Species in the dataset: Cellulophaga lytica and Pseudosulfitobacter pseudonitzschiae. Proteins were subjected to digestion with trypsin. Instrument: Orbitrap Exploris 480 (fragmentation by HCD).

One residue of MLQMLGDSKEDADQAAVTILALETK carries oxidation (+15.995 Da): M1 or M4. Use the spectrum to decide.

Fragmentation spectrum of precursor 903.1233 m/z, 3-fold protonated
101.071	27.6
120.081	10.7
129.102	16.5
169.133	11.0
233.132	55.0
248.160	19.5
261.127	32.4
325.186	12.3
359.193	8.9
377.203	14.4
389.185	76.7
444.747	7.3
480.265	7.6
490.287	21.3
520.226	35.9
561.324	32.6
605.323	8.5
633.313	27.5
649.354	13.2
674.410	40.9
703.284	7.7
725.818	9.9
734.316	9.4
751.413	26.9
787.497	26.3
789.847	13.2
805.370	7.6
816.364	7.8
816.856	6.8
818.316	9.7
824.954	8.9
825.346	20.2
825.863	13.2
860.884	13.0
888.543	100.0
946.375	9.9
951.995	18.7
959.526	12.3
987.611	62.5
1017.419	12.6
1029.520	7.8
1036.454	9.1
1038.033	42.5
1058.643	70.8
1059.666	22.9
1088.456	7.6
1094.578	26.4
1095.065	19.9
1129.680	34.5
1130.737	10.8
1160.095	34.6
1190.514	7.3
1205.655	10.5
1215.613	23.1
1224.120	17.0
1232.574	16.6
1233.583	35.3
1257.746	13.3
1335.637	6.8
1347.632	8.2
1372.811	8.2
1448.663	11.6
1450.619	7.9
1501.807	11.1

The evidence from b2 at 261.127, b3 at 389.185 and y22(2+) at 1160.095 fits M1 and not M4. The residue carrying it is M1: M[Oxidation]LQMLGDSKEDADQAAVTILALETK.

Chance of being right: 99%
Fragment ions:
  248.160 y2
  377.203 y3
  490.287 y4
  561.324 y5
  674.410 y6
  787.497 y7
  888.543 y8
  987.611 y9
  1058.643 y10
  1129.680 y11
  1257.746 y12
  951.995 y18(2+)
  1038.033 y20(2+)
  1094.578 y21(2+)
  1160.095 y22(2+)
  1224.120 y23(2+)
  261.127 b2
  389.185 b3
  520.226 b4
  633.313 b5
  805.370 b7
  1450.619 b13
  725.818 b13(2+)
  789.847 b14(2+)
  860.884 b16(2+)
  129.102 y1-H2O
  359.193 y3-H2O
  1029.520 y20-NH3(2+)
  1215.613 y23-NH3(2+)
  325.186 b3-CH4SO
  816.364 b15-H2O(2+)
  816.856 b15-NH3(2+)
  233.132 a2
  101.071 Q immonium